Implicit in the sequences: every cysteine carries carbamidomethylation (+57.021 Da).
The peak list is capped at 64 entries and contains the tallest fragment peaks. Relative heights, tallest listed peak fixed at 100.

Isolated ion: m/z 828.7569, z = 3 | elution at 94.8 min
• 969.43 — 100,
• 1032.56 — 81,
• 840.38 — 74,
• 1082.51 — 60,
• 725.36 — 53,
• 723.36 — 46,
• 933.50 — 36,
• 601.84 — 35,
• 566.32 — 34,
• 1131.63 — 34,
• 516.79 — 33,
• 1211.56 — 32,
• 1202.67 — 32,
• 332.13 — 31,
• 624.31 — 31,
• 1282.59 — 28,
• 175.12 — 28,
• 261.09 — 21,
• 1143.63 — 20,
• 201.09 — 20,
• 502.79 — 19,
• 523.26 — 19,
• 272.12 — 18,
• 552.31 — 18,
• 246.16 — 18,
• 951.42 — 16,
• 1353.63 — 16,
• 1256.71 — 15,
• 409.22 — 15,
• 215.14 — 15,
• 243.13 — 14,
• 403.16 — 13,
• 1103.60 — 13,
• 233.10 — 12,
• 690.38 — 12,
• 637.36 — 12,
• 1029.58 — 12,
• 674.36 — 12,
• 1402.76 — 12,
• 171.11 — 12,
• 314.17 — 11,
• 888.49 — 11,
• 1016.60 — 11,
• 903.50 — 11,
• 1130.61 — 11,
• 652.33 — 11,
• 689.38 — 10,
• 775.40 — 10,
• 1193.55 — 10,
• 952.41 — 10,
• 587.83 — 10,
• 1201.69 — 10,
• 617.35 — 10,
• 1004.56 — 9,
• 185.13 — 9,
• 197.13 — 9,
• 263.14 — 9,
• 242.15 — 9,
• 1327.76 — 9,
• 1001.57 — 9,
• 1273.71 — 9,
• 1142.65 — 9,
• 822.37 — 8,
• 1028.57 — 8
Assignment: GAWISHAPLVVAAELEDTTNYAR
Match probability: 98%
Alternative assignments: none
Formula: C111H170N30O35 | Calculated monoisotopic mass: 2483.2445 Da | Backbone bonds with an ion: 15 of 22 | Protein: Uncharacterized protein (MXAN_5571, Q1D0W3) | Residues: 126-148
Peak annotations: y1 at 175.12, y2 at 246.16, y3 at 409.22, y4 at 523.26, y5 at 624.31, y6 at 725.36, y7 at 840.38, y8 at 969.43, y9 at 1082.51, y10 at 1211.56, y11 at 1282.59, y12 at 1353.63, b7 at 723.36, b9 at 933.50, b10 at 1032.56, b10(2+) at 516.79, b11 at 1131.63, b11(2+) at 566.32, b12 at 1202.67, b12(2+) at 601.84, b13 at 1273.71, b13(2+) at 637.36, b14 at 1402.76, y7-H2O at 822.37, y8-H2O at 951.42, y8-NH3 at 952.41, y10-H2O at 1193.55, int VA at 171.11, int AE at 201.09, int EL-CO at 215.14, int VAA at 242.15, int EL at 243.13, int AAE at 272.12, int AEL at 314.17

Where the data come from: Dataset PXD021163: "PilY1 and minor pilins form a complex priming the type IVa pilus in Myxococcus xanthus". The sample under study is from Myxococcus xanthus DK 1622. Recorded for this sample: strain: DK1622 derivative. Proteins were proteolysed with trypsin. These spectra were measured on Q Exactive.